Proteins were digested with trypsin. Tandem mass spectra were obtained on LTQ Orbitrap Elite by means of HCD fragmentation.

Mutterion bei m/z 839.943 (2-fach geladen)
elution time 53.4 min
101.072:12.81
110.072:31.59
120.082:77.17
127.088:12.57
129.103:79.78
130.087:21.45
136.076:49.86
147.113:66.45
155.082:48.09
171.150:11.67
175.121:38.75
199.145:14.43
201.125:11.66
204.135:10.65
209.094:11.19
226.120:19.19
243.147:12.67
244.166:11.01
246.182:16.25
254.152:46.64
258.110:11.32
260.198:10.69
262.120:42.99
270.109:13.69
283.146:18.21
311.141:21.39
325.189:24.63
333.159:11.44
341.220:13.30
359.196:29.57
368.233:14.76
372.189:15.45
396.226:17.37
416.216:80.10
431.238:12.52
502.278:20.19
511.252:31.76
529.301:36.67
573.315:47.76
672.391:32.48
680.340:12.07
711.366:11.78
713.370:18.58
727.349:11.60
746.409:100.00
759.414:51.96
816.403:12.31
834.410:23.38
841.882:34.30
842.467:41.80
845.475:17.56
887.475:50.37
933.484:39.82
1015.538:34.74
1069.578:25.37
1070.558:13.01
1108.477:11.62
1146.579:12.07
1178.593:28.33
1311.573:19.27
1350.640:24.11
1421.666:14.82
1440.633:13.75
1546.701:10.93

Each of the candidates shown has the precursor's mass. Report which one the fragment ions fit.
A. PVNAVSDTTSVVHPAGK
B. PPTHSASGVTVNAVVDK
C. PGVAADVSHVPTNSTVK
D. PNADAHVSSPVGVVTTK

C, i.e. PGVAADVSHVPTNSTVK. A count of matched b and y ions gives 2 for A, 3 for B, 13 for C and 1 for D.

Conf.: very strong
Fragment ions: 110.072 imm(H), 127.088 a2, 129.103 y1-H2O, 130.087 y1-NH3, 147.113 y1, 155.082 b2, 246.182 y2, 254.152 b3, 258.110 AAD internal, 325.189 b4, 368.233 a5, 396.226 b5, 511.252 b6, 713.370 y14++, 746.409 y7, 816.403 b9-H2O, 834.410 b9, 845.475 y8, 933.484 b10, 1069.578 y10